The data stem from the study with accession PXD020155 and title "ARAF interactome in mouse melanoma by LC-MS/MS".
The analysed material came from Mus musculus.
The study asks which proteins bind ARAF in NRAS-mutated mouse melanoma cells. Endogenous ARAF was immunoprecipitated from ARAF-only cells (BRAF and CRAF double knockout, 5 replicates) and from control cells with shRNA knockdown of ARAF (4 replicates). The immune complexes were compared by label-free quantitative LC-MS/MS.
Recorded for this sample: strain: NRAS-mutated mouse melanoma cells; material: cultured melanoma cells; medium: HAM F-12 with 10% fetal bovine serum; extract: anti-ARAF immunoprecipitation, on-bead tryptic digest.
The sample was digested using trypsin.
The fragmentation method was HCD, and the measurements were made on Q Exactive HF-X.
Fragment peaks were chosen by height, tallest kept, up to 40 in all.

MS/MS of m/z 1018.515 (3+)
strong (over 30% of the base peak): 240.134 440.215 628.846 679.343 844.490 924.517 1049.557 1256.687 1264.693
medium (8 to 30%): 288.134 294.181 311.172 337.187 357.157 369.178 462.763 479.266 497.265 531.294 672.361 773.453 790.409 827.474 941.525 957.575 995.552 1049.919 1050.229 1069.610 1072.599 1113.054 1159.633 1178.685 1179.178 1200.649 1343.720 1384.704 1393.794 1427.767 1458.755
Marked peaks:
1256.687	y11
844.490	y7
628.846	y11(2+)
957.575	y8
1159.633	y10
1343.720	y12
773.453	y6
1113.054	y20(2+)
357.157	b3-H2O
1072.599	y9
1458.755	y13
672.361	y12(2+)
288.134	b2
Ranking:
#1 WTSLELVKGTYTTDDSPSDIAEIRLDK | 0.90
PTMs: none
Calculated mass: 3052.5241 Da
Share of listed intensity explained: 30%
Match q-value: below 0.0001
Protein: E3 ubiquitin-protein ligase MYCBP2 (Mycbp2, Q7TPH6)
Protein positions: 1790-1816
Measured neutral mass: 3052.523 Da
Stretches of unproven order: W1-T2, S3-V7, K8-D14, E22-K27